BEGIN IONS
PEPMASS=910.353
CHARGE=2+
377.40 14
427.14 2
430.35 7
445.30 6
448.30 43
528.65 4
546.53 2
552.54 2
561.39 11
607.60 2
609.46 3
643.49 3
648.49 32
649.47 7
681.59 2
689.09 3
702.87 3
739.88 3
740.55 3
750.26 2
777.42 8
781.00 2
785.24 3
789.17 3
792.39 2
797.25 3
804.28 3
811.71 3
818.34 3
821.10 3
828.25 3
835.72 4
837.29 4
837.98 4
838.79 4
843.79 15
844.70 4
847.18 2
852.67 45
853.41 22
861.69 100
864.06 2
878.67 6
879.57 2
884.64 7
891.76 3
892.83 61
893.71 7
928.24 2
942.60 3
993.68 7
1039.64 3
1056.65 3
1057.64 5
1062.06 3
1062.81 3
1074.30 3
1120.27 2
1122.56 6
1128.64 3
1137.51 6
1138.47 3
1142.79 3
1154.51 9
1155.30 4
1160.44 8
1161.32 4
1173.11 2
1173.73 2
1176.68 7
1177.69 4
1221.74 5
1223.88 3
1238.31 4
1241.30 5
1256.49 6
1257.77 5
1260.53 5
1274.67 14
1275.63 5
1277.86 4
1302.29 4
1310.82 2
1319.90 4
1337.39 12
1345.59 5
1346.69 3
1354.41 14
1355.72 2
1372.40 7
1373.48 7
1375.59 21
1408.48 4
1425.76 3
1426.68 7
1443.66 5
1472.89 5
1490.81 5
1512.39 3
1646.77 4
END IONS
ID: GANSDTNS[Phospho]DTESIASDR [very high]
Calculated mass: 1818.6905 Da
Intensity explained: 44%
Cleavages seen: 8 of 16
Protein's organism: Arabidopsis thaliana
Observed mass: 1818.691 Da
Annotated peaks: y3 at 377.40 | y4 at 448.30 | y5 at 561.39 | y6 at 648.49 | y7 at 777.42 | y9 at 993.68 | y10 at 1160.44 | y12 at 1375.59 | b5 at 445.30 | b14 at 1443.66 | y4-H2O at 430.35 | y11-H3PO4 at 1176.68 | y11-H2O at 1256.49 | b5-H2O at 427.14 | b11-H2O at 1154.51 | b13-H2O at 1354.41 | b14-H3PO4 at 1345.59 | y11 or b13-H3PO4 at 1274.67 | parent-H3PO4^2 at 861.69 | y6 iso1 at 649.47 | y11-H3PO4 iso1 at 1177.69 | b14-H3PO4 iso1 at 1346.69

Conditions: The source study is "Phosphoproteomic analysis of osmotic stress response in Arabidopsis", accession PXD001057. Biological source: Arabidopsis thaliana. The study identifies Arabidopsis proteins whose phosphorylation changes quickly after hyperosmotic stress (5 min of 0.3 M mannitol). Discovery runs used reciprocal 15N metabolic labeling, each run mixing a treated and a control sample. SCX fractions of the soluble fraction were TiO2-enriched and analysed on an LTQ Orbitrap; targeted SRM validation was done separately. Seedlings grown in liquid culture 10 d with 14N or 15N nitrogen; mixed 1:1 (treated/control); soluble proteins methanol/chloroform precipitated, trypsin digested, SCX fractionated, TiO2 phosphopeptide enrichment, LC-MS/MS on LTQ Orbitrap. Conditions of this sample: strain: Columbia-0; genotype: wild type; time: 10 d growth, 5 min treatment; medium: modified Murashige and Skoog liquid medium with 1% sucrose; extract: soluble fraction, phosphopeptides enriched by TiO2; fraction: SCX fraction 5. Which instrument? LTQ Orbitrap. Fragment m/z values are accurate only to about 0.5.